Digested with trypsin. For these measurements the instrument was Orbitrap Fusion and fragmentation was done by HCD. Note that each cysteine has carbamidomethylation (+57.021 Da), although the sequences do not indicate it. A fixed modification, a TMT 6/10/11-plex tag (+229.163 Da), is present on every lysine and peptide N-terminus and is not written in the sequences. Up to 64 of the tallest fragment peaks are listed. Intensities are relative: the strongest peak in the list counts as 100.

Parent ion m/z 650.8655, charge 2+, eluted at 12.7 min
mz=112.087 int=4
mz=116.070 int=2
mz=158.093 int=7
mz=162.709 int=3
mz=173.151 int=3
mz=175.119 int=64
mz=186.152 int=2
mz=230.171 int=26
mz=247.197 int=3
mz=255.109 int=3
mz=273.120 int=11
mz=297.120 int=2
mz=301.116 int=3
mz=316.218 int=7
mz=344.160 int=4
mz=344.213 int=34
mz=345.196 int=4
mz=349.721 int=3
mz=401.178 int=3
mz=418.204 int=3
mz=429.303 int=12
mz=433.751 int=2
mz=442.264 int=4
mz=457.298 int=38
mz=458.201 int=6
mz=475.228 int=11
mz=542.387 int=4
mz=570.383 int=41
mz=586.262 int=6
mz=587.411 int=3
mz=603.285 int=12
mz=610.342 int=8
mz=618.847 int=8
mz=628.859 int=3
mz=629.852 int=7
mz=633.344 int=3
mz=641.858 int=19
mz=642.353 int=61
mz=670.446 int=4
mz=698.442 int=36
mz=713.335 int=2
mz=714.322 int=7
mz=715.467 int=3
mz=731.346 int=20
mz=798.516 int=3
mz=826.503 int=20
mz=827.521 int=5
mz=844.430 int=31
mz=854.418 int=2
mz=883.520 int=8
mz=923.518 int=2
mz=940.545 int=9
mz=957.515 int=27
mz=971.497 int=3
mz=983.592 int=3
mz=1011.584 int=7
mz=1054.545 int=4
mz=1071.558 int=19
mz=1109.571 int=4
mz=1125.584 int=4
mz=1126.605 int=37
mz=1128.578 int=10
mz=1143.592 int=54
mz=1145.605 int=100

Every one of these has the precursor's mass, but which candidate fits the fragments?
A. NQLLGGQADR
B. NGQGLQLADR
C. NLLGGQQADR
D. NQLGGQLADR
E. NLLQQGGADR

Best fit: E

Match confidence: 0.99
Fragment assignments:
ion	m/z
imm. R-17	112.087
y1-17	158.093
y1	175.119
intact tag	230.171
y2-17	273.120
internal-GGAD	301.116
a1	316.218
y3-17	344.160
b1	344.213
y4-17	401.178
y4	418.204
a2	429.303
b2	457.298
y5-17	458.201
y5	475.228
a3	542.387
b3	570.383
y6-17	586.262
y6	603.285
p-18^2+	641.858
p-17^2+	642.353
a4	670.446
b4	698.442
y7-18	713.335
y7-17	714.322
y7	731.346
b5	826.503
y8	844.430
b6	883.520
b7-17	923.518
b7	940.545
y9	957.515
a8	983.592
b8	1011.584
b9	1126.605